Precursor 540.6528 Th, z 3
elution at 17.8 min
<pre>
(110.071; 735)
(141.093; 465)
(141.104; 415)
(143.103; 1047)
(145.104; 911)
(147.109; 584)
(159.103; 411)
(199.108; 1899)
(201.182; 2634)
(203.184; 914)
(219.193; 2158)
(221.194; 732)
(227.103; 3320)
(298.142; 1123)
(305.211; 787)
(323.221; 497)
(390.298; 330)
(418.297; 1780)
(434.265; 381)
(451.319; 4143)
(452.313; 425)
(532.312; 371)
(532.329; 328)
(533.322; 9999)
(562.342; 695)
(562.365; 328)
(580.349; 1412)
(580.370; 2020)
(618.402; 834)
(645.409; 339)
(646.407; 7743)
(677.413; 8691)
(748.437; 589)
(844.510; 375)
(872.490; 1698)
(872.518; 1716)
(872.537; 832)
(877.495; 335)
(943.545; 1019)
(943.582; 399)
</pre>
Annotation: 451.319 y1 +K(itraq8), 580.370 y2 +E, 677.413 y3 +P, 877.495 y5 +EA, 418.297 b1 +(itraq8)-L, 533.322 b2 +D, 646.407 b3 +L, 872.490 b5 +PE, 943.545 b6 +A, 562.342 y2-H2O, 390.298 a1, 844.510 a5, 199.108 internal PE-CO, 227.103 internal PE, 298.142 internal PEA, 305.211 intact tag
Best match: (itraq8)-LDLPEAPEK(itraq8)
Match probability: 0.99
Modifications: an iTRAQ 8-plex tag on the N-terminus and an iTRAQ 8-plex tag on K9 | Calculated monoisotopic mass: 1618.9391 Da | Precursor error: -1.6 ppm | Cleavages seen: 8 of 8 | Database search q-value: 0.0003 | Precursor neutral mass: 1618.937 Da | Residues the ladder does not order: none

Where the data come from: Sample: Arachis hypogaea. Conditions of this sample: run type: fraction series; material: shell; extract: high-pH reversed-phase peptide fraction; itraq channels: mixed treatment conditions. Digestion protease: trypsin. What were the spectra measured on? TripleTOF 5600.